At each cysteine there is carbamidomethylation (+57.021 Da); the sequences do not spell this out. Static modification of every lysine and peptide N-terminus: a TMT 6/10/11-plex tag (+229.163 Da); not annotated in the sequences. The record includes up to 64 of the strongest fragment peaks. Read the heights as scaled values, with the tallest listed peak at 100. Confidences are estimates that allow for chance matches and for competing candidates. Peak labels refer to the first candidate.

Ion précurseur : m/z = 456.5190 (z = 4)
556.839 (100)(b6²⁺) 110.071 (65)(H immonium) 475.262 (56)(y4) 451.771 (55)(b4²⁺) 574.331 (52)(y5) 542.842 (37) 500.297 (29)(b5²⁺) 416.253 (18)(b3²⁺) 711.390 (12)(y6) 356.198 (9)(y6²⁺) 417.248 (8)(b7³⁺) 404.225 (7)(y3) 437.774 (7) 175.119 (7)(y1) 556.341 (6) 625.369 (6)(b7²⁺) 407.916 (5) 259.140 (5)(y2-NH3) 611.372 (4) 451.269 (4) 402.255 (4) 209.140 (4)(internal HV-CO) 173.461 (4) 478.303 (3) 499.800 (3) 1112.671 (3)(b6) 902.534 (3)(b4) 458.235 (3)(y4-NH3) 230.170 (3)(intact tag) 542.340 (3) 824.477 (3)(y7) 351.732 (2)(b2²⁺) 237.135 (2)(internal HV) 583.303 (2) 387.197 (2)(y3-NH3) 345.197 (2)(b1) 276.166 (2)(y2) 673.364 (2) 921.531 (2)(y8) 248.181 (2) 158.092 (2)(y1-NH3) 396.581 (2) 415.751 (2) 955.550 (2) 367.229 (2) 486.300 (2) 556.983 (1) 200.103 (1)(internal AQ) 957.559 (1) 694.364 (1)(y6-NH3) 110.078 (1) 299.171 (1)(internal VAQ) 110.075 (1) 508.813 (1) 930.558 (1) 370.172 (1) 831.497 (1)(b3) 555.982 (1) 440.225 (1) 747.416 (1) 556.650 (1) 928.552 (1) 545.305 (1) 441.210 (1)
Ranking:
1. DKEAPLHVAQTR | 99%
Calculated monoisotopic mass: 1822.0467 Da
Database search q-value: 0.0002
Taxon: Homo sapiens
Precursor neutral mass: 1822.047 Da
Order not shown by the fragments: none

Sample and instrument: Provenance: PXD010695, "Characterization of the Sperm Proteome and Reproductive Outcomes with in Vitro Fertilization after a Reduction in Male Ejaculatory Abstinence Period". Derived from Homo sapiens. Recorded for this sample: material: sperm from semen; clinical group: normal. The protease used was trypsin. Mass spectrometer Orbitrap Fusion, fragmentation HCD.